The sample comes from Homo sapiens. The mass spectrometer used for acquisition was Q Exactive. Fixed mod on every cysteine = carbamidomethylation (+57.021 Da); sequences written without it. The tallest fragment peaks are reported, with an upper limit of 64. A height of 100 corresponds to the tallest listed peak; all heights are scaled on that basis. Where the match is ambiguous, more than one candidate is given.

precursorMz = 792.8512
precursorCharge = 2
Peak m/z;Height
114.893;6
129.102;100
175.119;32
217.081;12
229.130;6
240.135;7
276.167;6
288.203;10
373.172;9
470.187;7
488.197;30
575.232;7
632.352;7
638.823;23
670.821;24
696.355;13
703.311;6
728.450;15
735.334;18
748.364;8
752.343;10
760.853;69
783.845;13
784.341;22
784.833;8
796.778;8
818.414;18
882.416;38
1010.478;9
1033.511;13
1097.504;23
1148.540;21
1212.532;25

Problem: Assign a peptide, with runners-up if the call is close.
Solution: DEKDSQGENM[Oxidation]FLR - firm

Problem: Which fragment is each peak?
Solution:
- parent-CH4SO++, 760.853
- y7, 882.416
- y1, 175.119
- b4, 488.197
- y10, 1212.532
- y11++, 670.821
- y9, 1097.504
- y11-CH4SO++, 638.823
- parent-NH3++, 784.341
- y10-CH4SO, 1148.540
- y7-CH4SO, 818.414
- y12++, 735.334
- y5, 696.355
- y9-CH4SO, 1033.511
- parent-H2O++, 783.845
- a2, 217.081
- y2, 288.203
- b3, 373.172
- y8, 1010.478
- parent-NH3++ M+1, 784.833
- y5-CH4SO, 632.352
- b5, 575.232
- b4-H2O, 470.187

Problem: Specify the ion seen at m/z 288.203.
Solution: The m/z 288.203 peak is y2, meaning the last 2 residues (LR), charge 1+.

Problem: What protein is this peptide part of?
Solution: Nuclear pore complex protein Nup93 (NUP93, Q8N1F7), residues 556 to 568.

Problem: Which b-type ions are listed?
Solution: b3, b4 and b5.